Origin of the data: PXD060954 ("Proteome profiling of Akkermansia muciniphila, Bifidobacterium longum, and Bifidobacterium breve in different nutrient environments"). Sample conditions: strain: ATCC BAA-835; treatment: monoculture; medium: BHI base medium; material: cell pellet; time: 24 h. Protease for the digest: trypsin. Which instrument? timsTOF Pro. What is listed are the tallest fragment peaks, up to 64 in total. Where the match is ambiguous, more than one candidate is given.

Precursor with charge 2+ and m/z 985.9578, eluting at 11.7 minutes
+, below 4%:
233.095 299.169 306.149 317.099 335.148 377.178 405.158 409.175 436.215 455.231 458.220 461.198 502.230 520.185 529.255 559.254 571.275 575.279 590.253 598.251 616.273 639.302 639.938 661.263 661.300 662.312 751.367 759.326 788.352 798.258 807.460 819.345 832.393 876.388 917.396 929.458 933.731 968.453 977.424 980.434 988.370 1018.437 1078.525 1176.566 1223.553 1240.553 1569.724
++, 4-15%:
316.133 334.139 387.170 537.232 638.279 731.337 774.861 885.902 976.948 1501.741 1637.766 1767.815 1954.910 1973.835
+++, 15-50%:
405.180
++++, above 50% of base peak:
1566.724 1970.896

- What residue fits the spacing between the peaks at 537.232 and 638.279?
  The residue mass of threonine (T) is 101.048, which matches the gap of 101.047.

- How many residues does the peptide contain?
  It contains 19 residues.

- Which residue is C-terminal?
  The residue is lysine (K).

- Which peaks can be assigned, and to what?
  {"409.175": "y(3)", "537.232": "y(4)", "638.279": "y(5)", "751.367": "y(6)", "1240.553": "y(11)", "1566.724": "y(15)", "1637.766": "y(16)", "334.139": "b(3)", "405.180": "b(4)", "502.230": "b(5)", "559.254": "b(6)", "731.337": "b(8)", "917.396": "b(10)", "1018.437": "b(11)", "1176.566": "y(11)-CH4SO", "1223.553": "y(11)-NH3", "774.861": "y(15)-H2O++", "876.388": "y(17)-NH3++", "316.133": "b(3)-H2O", "387.170": "b(4)-H2O", "306.149": "a(3)", "976.948": "precursor-H2O++", "977.424": "precursor-NH3++", "1970.896": "precursor", "233.095": "int(TM)", "458.220": "int(ITQD)"}

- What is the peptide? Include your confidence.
  TTMAPGTAEGTTTITQDM(ox)K [confident]